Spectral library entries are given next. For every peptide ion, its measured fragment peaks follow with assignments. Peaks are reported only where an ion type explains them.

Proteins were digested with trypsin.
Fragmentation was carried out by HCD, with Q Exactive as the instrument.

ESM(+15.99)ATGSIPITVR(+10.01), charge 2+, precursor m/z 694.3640
mz:102.056 ab:5 = a1 / mz:173.129 ab:40 = int SI-CO
mz:183.150 ab:26 = int IP-CO / mz:185.128 ab:42 = y1
mz:199.072 ab:5 = b2-H2O / mz:201.124 ab:17 = int SI
mz:211.144 ab:6 = int IP / mz:217.082 ab:6 = b2
mz:219.080 ab:17 = int M(+15.99)A / mz:235.074 ab:5 = int SM(+15.99)
mz:346.108 ab:46 = b3-H2O / mz:364.116 ab:7 = b3
mz:385.244 ab:7 = y3 / mz:518.192 ab:16 = b5-H2O
mz:595.381 ab:100 = y5 / mz:708.468 ab:9 = y6
mz:795.497 ab:16 = y7 / mz:852.520 ab:84 = y8
mz:1024.606 ab:26 = y10
Certainty: high, 99%